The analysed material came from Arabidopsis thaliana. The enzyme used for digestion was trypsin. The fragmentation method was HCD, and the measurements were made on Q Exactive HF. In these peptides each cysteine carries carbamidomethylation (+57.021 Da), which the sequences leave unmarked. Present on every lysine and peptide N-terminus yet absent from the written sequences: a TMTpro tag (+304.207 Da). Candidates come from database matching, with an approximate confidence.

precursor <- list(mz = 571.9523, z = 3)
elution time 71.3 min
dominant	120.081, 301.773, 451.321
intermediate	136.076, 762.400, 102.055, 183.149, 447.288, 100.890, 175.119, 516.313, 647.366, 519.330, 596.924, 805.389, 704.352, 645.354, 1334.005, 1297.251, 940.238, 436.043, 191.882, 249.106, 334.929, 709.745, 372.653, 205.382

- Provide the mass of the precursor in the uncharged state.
  Mass (neutral) 1712.835 Da, computed as (m/z − 1.00728) × 3.

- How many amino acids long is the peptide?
  The peptide is 12 residues long.

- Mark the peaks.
  * 175.119 = y1
* 516.313 = y4
* 645.354 = y5
* 805.389 = y6
* 447.288 = b2
* 647.366 = b4
* 762.400 = b5
* 102.055 = imm(E)
* 120.081 = imm(F)

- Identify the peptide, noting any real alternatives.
  AAAEDFCEIVER (very high, 99%)

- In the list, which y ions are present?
  y1, y4, y5 and y6.

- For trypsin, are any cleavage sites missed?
  No, none.